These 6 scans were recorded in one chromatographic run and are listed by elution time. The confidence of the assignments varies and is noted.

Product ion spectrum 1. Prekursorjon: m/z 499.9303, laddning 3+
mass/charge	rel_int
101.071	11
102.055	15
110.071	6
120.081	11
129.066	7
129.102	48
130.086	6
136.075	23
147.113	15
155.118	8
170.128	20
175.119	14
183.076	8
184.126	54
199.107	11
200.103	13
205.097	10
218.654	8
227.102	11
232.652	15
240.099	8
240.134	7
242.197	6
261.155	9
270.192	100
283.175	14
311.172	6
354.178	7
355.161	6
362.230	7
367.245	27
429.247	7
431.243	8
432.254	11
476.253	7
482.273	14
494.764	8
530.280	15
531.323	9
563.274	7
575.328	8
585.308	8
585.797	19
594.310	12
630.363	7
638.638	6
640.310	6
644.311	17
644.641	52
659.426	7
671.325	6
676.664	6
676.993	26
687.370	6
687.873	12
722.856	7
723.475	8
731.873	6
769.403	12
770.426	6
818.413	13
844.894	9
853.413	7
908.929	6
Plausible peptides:
1. AGT[Dehydrated]VQAAVNESNKAR	40%
2. something else	60%
Neutral mass: 1496.769 Da
Identified fragments:
175.119  y1
575.328  y5
818.413  y7
494.764  y9^2+
530.280  y10^2+
594.310  y11^2+
476.253  y14^3+
129.066  b2
311.172  b4
585.308  y11-H2O^2+
585.797  y11-NH3^2+
101.071  a2
283.175  a4
102.055  imm(E)

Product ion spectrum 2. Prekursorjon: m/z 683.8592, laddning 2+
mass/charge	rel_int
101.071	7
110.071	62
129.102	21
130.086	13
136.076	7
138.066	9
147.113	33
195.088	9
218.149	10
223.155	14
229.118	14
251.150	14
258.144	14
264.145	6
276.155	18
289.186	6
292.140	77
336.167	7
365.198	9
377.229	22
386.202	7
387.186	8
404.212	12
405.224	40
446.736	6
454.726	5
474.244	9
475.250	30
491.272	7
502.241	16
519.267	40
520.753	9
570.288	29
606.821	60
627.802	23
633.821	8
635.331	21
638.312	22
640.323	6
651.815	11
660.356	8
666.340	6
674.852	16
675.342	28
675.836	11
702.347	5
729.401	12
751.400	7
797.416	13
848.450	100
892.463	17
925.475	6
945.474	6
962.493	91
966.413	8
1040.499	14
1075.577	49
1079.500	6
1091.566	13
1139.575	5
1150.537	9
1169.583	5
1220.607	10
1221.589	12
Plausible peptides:
1. PGHINPLYAQEK	99%
Calculated mass: 1365.7041 Da | Share of listed intensity explained: 78% | Neutral mass: 1365.704 Da
Identified fragments:
147.113  y1
276.155  y2
404.212  y3
475.250  y4
638.312  y5
751.400  y6
848.450  y7
962.493  y8
1075.577  y9
606.821  y10^2+
635.331  y11^2+
292.140  b3
405.224  b4
519.267  b5
729.401  b7
892.463  b8
446.736  b8^2+
1091.566  b10
1220.607  b11
129.102  y1-H2O
130.086  y1-NH3
258.144  y2-H2O
386.202  y3-H2O
387.186  y3-NH3
945.474  y8-NH3
502.241  b5-NH3
264.145  a3
377.229  a4
491.272  a5
674.852  prec-H2O^2+
675.342  prec-NH3^2+
195.088  int. GH
223.155  int. HI-CO
251.150  int. HI
702.347  int. PLYAQE
101.071  imm(Q)
110.071  imm(H)
136.076  imm(Y)

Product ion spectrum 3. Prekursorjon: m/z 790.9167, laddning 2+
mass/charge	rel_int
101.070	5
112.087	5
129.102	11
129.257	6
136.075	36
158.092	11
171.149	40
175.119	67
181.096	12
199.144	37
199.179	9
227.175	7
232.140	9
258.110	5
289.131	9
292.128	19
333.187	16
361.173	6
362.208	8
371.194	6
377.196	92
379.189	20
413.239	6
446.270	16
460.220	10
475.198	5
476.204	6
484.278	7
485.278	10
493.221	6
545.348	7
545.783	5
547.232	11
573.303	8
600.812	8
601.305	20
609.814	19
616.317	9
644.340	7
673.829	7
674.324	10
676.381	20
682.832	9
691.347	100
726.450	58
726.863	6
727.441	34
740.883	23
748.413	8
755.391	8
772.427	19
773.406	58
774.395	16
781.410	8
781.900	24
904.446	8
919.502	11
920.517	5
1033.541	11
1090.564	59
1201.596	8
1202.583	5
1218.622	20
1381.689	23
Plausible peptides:
1. VVYQGNKDMVITGR at M+1	99%
Calculated mass: 1578.8188 Da | Share of listed intensity explained: 56% | Neutral mass: 1579.819 Da (M+1 peak)
Identified fragments:
175.119  y1
232.140  y2
333.187  y3
446.270  y4
676.381  y6
919.502  y8
1033.541  y9
1090.564  y10
545.783  y10^2+
1218.622  y11
609.814  y11^2+
1381.689  y12
691.347  y12^2+
740.883  y13^2+
199.144  b2
362.208  b3
904.446  b8
158.092  y1-NH3
1201.596  y11-NH3
600.812  y11-H2O^2+
601.305  y11-NH3^2+
682.832  y12-NH3^2+
171.149  a2
781.410  prec-H2O^2+
781.900  prec-NH3^2+
292.128  int. YQ
101.070  imm(Q)
112.087  imm(R-NH3)
136.075  imm(Y)

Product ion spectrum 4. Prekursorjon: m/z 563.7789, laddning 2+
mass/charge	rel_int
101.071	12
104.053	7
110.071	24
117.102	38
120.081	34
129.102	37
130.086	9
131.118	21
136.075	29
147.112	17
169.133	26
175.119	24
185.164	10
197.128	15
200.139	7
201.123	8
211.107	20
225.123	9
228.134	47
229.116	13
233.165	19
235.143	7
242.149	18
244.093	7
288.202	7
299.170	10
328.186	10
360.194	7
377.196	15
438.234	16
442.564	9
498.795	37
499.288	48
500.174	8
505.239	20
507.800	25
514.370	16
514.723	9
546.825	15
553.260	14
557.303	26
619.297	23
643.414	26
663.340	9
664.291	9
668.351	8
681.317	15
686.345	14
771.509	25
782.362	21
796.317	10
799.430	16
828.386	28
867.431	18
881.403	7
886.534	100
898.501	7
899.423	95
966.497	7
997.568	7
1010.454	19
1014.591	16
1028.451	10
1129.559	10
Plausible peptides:
1. VQAFQN[Deamidated]GSFK	99%
Calculated mass: 1125.5455 Da | Share of listed intensity explained: 33% | Neutral mass: 1125.543 Da
Identified fragments:
147.112  y1
438.234  y4
553.260  y5
681.317  y6
828.386  y7
899.423  y8
228.134  b2
299.170  b3
129.102  y1-H2O
130.086  y1-NH3
664.291  y6-NH3
1010.454  y9-NH3
505.239  y9-H2O^2+
211.107  b2-NH3
200.139  a2
101.071  imm(Q)
120.081  imm(F)

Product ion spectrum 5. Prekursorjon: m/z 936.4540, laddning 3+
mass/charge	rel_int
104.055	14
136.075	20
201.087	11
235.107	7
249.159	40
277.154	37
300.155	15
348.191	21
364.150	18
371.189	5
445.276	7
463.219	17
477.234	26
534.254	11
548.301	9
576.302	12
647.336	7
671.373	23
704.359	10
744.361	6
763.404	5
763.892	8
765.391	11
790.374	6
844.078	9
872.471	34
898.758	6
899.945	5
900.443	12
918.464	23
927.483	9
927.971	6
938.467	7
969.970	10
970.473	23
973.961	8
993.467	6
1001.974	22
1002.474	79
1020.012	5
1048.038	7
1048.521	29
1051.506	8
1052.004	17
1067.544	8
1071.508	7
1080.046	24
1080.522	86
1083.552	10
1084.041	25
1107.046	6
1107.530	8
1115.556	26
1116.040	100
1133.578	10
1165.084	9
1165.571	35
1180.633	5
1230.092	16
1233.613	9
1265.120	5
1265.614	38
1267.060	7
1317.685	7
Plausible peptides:
1. IYAEVAGVGM[Oxidation]SADAHHLTASHPEGLGAK at M+2	99%
Calculated mass: 2804.3552 Da | Share of listed intensity explained: 52% | Neutral mass: 2806.340 Da (M+2 peak)
Identified fragments:
445.276  y5
671.373  y7
1067.544  y11
1180.633  y12
1317.685  y13
763.404  y15^2+
899.945  y18^2+
1001.974  y20^2+
1051.506  y21^2+
1165.084  y24^2+
1265.120  y26^2+
277.154  b2
348.191  b3
477.234  b4
576.302  b5
647.336  b6
704.359  b7
1165.571  b12
969.970  y20-CH4SO^2+
993.467  y20-NH3^2+
1071.508  y22-NH3^2+
1107.530  b22-H2O^2+
249.159  a2
300.155  int. AEV
364.150  int. YAE
371.189  int. AEVA
463.219  int. YAEV
104.055  imm(M)
136.075  imm(Y)
900.443  y18^2+ isotope
970.473  y20-CH4SO^2+ isotope
1002.474  y20^2+ isotope
1052.004  y21^2+ isotope
1265.614  y26^2+ isotope

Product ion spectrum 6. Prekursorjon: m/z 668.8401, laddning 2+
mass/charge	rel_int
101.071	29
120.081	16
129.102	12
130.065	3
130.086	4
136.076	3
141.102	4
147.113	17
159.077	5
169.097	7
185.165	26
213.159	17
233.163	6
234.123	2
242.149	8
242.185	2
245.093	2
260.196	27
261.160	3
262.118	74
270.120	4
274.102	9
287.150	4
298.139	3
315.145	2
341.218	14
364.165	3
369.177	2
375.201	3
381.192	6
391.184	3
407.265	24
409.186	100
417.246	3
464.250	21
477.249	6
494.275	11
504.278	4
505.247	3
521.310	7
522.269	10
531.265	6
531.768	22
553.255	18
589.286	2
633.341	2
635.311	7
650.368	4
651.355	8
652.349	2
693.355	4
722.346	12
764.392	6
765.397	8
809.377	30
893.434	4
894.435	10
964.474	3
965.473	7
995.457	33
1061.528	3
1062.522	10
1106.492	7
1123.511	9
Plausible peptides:
1. VLQWSSGNPGYK at M+1	99%
Calculated mass: 1334.6619 Da | Share of listed intensity explained: 35% | Neutral mass: 1335.666 Da (M+1 peak)
Identified fragments:
147.113  y1
464.250  y4
635.311  y6
722.346  y7
809.377  y8
995.457  y9
1123.511  y10
213.159  b2
341.218  b3
129.102  y1-H2O
130.086  y1-NH3
1106.492  y10-NH3
553.255  y10-H2O^2+
185.165  a2
101.071  imm(Q)
136.076  imm(Y)

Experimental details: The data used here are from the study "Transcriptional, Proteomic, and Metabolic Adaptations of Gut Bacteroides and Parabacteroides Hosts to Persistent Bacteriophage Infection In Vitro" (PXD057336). Proteolytic enzyme: trypsin. Precursors were fragmented using HCD; instrument: Orbitrap Exploris 480.